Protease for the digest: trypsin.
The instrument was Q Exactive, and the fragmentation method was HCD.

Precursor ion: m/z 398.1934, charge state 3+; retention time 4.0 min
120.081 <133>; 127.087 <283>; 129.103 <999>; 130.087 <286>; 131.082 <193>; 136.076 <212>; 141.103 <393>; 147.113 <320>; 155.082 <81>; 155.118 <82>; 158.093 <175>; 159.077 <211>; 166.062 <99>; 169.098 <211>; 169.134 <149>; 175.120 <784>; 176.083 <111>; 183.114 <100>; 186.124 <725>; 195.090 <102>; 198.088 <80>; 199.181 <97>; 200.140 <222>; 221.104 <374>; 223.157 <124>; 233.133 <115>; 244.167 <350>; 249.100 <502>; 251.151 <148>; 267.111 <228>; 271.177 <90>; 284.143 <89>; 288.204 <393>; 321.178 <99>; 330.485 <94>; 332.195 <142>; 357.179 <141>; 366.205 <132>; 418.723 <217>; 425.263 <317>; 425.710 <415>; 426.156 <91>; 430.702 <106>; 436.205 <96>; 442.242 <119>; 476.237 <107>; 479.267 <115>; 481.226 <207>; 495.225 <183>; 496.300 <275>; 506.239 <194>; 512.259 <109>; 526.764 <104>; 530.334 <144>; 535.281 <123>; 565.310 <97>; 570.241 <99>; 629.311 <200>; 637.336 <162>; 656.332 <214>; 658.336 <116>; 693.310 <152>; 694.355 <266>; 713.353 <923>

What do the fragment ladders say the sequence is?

In neutral form, the 3+ precursor at m/z 398.1934 has a mass of 1191.558 Da.

Starting from water plus a proton (19.018), the y series reads from the C-terminus:
y1 175.120: +156.102 = R
y2 288.204: +113.084 = L/I
y3 425.263: +137.059 = H
y4 496.300: +71.037 = A
y5 656.332: +160.032 = C(+57.02)
y6 713.353: +57.021 = G
MH+ minus the last y ion: 479.21 = residues not identified by this step

These steps get as far as <479.21>GC[Carbamidomethyl]AHLR, leaving the gaps open. L = Leu or Ile.

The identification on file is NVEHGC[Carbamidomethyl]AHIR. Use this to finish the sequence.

NVEH weighs 479.213, for the gap of 479.21.
Peptide mass: 1191.557 Da (calculated).

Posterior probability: 0.99
Peak annotations: 713.353 (y6+), 175.120 (y1+), 186.124 (a2+), 425.710 (y7++), 288.204 (y2+), 425.263 (y3+), 496.300 (y4+), 656.332 (y5+), 481.226 (y8-H2O++), 158.093 (y1-NH3+), 357.179 (y6++), 426.156 (HGC[Carbamidomethyl]A internal), 271.177 (y2-NH3+), 284.143 (y7+++)